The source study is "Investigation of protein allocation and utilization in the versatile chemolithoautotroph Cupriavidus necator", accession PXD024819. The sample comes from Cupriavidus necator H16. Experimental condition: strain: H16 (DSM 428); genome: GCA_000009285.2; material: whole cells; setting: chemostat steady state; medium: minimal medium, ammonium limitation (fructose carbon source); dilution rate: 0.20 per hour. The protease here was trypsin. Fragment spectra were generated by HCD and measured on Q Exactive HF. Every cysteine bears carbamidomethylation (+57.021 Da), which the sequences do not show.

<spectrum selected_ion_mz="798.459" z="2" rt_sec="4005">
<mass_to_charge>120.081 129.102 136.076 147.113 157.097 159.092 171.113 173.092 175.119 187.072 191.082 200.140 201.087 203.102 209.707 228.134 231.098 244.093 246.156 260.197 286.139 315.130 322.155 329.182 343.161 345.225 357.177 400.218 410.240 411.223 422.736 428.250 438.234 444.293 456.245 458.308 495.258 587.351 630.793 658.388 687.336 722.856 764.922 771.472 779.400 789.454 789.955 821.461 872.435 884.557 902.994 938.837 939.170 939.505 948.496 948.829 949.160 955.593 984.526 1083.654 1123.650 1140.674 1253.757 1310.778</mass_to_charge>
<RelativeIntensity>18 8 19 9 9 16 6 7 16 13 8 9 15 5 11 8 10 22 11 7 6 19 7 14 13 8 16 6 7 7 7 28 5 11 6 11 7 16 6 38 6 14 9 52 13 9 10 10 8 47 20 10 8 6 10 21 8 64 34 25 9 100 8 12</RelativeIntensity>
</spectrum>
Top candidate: VGEGLGQALLAELVAR
Probability: 99%
Modifications: none
Elemental formula: C70H122N20O22
Calculated mass: 1594.9043 Da
Bonds covered: 14 of 15
From protein: N-acetyltransferase family protein (pat, Q0K5S7)
Location: 110-125
Protein's organism: Cupriavidus necator
Fragment assignments: 175.119: y1, 246.156: y2, 345.225: y3, 458.308: y4, 587.351: y5, 658.388: y6, 771.472: y7, 884.557: y8, 955.593: y9, 1083.654: y10, 1140.674: y11, 1253.757: y12, 1310.778: y13, 157.097: b2, 286.139: b3, 343.161: b4, 456.245: b5, 1123.650: y11-NH3, 438.234: b5-H2O, 495.258: b6-H2O, 129.102: a2, 428.250: a5, 789.454: parent-H2O++, 171.113: GL internal, 173.092: AE-CO internal, 187.072: GE internal, 201.087: AE internal, 228.134: GLG internal, 244.093: GEG internal, 357.177: GEGL internal, 789.955: parent-H2O++ M+1